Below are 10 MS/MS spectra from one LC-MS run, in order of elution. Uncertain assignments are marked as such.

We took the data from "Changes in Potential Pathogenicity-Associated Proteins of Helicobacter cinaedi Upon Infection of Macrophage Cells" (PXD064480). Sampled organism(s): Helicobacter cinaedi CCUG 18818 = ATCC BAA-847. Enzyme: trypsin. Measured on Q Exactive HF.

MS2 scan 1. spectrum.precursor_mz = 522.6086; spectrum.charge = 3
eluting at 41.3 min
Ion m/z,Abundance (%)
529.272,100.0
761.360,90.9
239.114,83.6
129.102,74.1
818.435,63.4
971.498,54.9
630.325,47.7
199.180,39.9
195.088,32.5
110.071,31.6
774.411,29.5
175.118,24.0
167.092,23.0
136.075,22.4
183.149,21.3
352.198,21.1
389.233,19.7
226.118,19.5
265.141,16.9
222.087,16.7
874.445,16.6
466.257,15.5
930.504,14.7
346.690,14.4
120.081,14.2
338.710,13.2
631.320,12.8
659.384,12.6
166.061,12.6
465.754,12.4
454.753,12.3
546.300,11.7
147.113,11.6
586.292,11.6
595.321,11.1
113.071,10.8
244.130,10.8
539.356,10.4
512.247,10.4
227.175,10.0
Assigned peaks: 175.118 is y1 +R, 529.272 is y4 +PQE, 265.141 is y4++, 630.325 is y5 +T, 761.360 is y6 +M, 874.445 is y7 +I, 971.498 is y8 +P, 239.114 is b2 +TH, 352.198 is b3 +L, 595.321 is b5 +DK, 346.690 is b6++ +P, 512.247 is y4-NH3, 226.118 is int PQ, 244.130 is int DK, 110.071 is imm H
Best match: THLDKPIMTPQER, near certain, 99%
Bonds covered: 8 of 12

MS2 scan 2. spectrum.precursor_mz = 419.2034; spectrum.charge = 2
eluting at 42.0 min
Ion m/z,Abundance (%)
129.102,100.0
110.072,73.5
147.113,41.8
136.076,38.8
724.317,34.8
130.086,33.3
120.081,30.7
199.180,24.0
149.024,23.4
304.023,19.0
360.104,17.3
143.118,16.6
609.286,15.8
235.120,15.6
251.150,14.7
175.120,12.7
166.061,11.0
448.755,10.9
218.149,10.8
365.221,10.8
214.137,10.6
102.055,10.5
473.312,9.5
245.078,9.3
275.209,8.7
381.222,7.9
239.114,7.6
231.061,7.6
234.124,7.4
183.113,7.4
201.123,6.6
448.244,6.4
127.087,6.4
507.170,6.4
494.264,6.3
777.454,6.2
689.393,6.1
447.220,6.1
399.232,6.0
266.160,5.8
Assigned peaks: 147.113 is y1 +K, 218.149 is y2 +A, 365.221 is y3 +F, 494.264 is y4 +E, 609.286 is y5 +D, 724.317 is y6 +D, 129.102 is y1-H2O, 130.086 is y1-NH3, 201.123 is a2, 360.104 is int DDE, 507.170 is int DDEF, 102.055 is imm E, 120.081 is imm F
Best match: IDDEFAK, near certain, 99%
Bonds covered: 6 of 6

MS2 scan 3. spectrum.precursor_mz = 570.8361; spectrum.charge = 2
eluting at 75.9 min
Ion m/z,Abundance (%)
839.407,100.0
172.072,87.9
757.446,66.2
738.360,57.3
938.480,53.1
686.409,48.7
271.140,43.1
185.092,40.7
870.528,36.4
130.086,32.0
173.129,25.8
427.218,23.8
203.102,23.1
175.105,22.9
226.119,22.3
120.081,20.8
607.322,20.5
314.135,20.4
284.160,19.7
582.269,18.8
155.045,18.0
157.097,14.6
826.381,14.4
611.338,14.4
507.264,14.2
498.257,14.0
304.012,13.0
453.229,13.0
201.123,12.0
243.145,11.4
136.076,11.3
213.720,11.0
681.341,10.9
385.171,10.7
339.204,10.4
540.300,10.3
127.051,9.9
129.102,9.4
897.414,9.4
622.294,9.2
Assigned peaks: 686.409 is y6, 757.446 is y7 +A, 870.528 is y8 +I, 172.072 is b2 +GN, 271.140 is b3 +V, 129.102 is y1-H2O, 130.086 is y1-NH3, 155.045 is b2-NH3, 243.145 is a3, 314.135 is int PSE, 385.171 is int APSE, 427.218 is int PSEI, 540.300 is int PSEII
Best match: GNVIAPSEIIK, very likely, 90%
Bonds covered: 4 of 10

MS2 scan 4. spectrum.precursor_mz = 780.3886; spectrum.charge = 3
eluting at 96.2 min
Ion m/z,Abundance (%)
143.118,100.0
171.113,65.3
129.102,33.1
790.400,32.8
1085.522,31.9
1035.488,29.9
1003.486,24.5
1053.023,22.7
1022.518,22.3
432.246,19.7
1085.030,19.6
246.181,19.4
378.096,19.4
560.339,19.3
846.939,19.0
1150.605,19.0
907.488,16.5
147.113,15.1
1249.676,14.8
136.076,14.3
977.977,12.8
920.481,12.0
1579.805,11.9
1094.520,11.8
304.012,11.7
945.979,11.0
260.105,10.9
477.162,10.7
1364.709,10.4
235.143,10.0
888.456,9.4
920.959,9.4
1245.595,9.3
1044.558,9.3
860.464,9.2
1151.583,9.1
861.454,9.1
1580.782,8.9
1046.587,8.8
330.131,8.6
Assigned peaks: 147.113 is y1 +K, 246.181 is y2 +V, 432.246 is y4 +GE, 560.339 is y5 +K, 907.488 is y8 +AFE, 1022.518 is y9 +D, 1150.605 is y10 +K, 1249.676 is y11 +V, 1364.709 is y12 +D, 1579.805 is y14 +SQ, 790.400 is y14++, 846.939 is y15++ +I, 977.977 is y17++ +DM(+15.99), 1035.488 is y18++ +D, 1085.030 is y19++ +V, 171.113 is b2 +AV, 129.102 is y1-H2O, 945.979 is y17-CH4SO++, 1003.486 is y18-CH4SO++, 1053.023 is y19-CH4SO++, 143.118 is a2, 330.131 is int VDD, 378.096 is int DDM(+15.99), 477.162 is int VDDM(+15.99)
Best match: AVVDDM(+15.99)ISQDVKDAFEKGEVK, near certain, 99%
Bonds covered: 14 of 20

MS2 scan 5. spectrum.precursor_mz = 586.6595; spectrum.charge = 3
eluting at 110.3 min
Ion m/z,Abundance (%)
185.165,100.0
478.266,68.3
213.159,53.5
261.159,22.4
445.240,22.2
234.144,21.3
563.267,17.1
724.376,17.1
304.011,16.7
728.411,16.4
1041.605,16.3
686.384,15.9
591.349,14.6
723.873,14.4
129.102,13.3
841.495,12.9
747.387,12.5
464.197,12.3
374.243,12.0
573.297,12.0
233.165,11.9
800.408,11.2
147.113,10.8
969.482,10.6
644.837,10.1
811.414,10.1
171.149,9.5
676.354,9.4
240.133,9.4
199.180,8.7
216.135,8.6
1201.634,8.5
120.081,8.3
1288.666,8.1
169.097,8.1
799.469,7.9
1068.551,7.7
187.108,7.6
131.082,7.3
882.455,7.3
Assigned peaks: 147.113 is y1 +K, 234.144 is y2 +S, 478.266 is y4 +PF, 591.349 is y5 +L, 728.411 is y6 +H, 841.495 is y7 +L, 1041.605 is y9 +SL, 1201.634 is y10 +C(+57.02), 1288.666 is y11 +S, 644.837 is y11++, 723.873 is y13++ +SA, 213.159 is b2 +IV, 129.102 is y1-H2O, 216.135 is y2-H2O, 185.165 is a2, 169.097 is int VS-H2O, 187.108 is int VS, 445.240 is int LPFS, 120.081 is imm F, 724.376 is y13++ isotope
Best match: IVVSASC(+57.02)SLLHLPFSK, near certain, 99%
Bonds covered: 11 of 15

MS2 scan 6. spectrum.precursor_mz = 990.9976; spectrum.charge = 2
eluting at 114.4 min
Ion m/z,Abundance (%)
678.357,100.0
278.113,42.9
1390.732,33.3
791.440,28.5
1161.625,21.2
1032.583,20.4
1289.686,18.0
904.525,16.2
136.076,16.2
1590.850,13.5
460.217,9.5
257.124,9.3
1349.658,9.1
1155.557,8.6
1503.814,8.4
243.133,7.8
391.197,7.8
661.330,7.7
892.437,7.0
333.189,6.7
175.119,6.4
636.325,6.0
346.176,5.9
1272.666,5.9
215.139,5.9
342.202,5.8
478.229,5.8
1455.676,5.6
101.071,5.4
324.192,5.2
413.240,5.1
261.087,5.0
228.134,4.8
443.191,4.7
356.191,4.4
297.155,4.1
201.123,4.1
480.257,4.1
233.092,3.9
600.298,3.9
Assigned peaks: 636.325 is y6, 1155.557 is y11, 1455.676 is y13 +NW, 243.133 is b2 +EL, 342.202 is b3 +V, 413.240 is b4 +A, 324.192 is b3-H2O, 215.139 is a2, 136.076 is imm Y
Best match: ELVAINWGYAEVSSTDVK, likely, 80%
Likely co-fragmented peptide: YNISLTQEQIIPTFGTR (2+), giving 175.119 is y1, 278.113 is b2, 333.189 is y3, 391.197 is b3, 478.229 is b4, 480.257 is y4, 678.357 is y6, 791.440 is y7, 904.525 is y8, 1032.583 is y9, 1161.625 is y10, 1289.686 is y11, 1390.732 is y12, 1503.814 is y13, 1590.850 is y14

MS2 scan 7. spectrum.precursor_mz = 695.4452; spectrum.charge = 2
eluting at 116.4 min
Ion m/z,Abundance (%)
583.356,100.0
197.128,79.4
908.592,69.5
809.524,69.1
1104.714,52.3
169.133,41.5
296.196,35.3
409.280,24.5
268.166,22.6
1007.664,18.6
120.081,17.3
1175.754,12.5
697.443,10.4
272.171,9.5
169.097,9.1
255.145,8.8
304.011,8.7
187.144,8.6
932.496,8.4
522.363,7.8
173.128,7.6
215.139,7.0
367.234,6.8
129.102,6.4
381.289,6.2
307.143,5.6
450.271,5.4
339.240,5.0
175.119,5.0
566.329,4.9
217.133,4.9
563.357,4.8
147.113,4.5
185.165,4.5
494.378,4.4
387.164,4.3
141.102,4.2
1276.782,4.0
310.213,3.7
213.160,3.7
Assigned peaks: 175.119 is y1 +R, 272.171 is y2 +P, 583.356 is y5 +PTL, 809.524 is y7 +LL, 908.592 is y8 +V, 1007.664 is y9 +V, 1104.714 is y10 +P, 1175.754 is y11 +A, 215.139 is b2 +IT, 255.145 is y2-NH3, 566.329 is y5-NH3, 197.128 is b2-H2O, 268.166 is b3-H2O, 563.357 is b6-H2O, 187.144 is a2, 141.102 is int AP-CO, 169.097 is int AP, 185.165 is int VL-CO, 213.160 is int VL, 296.196 is int PVV, 367.234 is int APVV, 409.280 is int PVVL, 522.363 is int PVVLL
Best match: ITAPVVLLPTLPR, near certain, 99%
Bonds covered: 8 of 12

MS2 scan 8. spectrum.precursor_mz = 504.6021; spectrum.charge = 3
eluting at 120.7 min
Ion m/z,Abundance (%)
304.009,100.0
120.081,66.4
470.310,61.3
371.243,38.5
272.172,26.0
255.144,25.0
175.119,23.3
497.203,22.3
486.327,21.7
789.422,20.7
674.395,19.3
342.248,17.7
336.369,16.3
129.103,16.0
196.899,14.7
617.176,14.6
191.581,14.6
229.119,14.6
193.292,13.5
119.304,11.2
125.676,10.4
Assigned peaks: 175.119 is y1 +R, 272.172 is y2 +P, 371.243 is y3 +V, 470.310 is y4 +V, 674.395 is y6 +GF, 789.422 is y7 +D, 229.119 is b2 +ID, 255.144 is y2-NH3, 497.203 is int DFYA, 120.081 is imm F
Best match: IDFYALDGFVVPR, near certain, 99%
Bonds covered: 7 of 12

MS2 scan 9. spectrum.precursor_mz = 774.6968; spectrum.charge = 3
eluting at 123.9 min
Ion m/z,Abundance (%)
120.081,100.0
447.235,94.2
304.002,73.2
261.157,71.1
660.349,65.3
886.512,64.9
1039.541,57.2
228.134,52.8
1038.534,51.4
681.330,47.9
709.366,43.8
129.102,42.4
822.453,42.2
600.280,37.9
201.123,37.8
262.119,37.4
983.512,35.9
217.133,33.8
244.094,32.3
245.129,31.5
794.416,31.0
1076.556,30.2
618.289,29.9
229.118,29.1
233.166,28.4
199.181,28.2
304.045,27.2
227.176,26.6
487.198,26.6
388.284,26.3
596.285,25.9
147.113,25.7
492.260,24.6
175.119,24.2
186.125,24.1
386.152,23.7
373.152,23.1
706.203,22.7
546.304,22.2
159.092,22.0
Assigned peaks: 147.113 is y1 +K, 261.157 is y2 +N, 447.235 is y3 +W, 546.304 is y4 +V, 660.349 is y5 +N, 886.512 is y7 +LL, 244.094 is b2 +EN, 618.289 is b5 +FNL, 129.102 is y1-H2O, 373.152 is b3-H2O, 487.198 is b4-H2O, 600.280 is b5-H2O, 120.081 is imm F, 159.092 is imm W
Best match: ENFNLNDDDMDILLNVWNK, very likely, 90%
Bonds covered: 8 of 18

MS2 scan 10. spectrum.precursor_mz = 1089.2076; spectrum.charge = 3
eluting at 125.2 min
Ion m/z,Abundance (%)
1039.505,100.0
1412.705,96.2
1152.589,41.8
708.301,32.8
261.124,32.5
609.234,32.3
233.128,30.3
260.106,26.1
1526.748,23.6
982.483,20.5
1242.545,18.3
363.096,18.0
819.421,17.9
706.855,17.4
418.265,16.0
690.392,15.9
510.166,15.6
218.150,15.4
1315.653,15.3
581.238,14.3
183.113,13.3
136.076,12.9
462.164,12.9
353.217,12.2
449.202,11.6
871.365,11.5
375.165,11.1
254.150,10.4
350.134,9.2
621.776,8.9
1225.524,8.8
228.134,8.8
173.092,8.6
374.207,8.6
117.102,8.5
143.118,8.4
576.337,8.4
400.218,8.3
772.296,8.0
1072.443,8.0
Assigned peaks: 218.150 is y2 +AK, 418.265 is y4 +SI, 576.337 is y6 +SA, 819.421 is y8 +EN, 982.483 is y9 +Y, 1039.505 is y10 +G, 1152.589 is y11 +I, 1315.653 is y12 +Y, 1412.705 is y13 +P, 706.855 is y13++, 1526.748 is y14 +N, 260.106 is b2 +VC(+57.02), 462.164 is b4 +SD, 609.234 is b5 +F, 708.301 is b6 +V, 871.365 is b7 +Y, 1072.443 is b9 +NS, 1242.545 is b11 +IG, 1225.524 is b11-NH3, 581.238 is a5, 173.092 is int TA, 228.134 is int LN, 233.128 is int PY-CO, 261.124 is int PY, 350.134 is int SDF, 363.096 is int C(+57.02)SD, 374.207 is int PYI, 375.165 is int NPY, 400.218 is int TALN, 449.202 is int SDFV, 510.166 is int C(+57.02)SDF, 136.076 is imm Y
Best match: VC(+57.02)SDFVYNSIGIVTALNPYIGYENSASIAK, near certain, 99%
Bonds covered: 17 of 29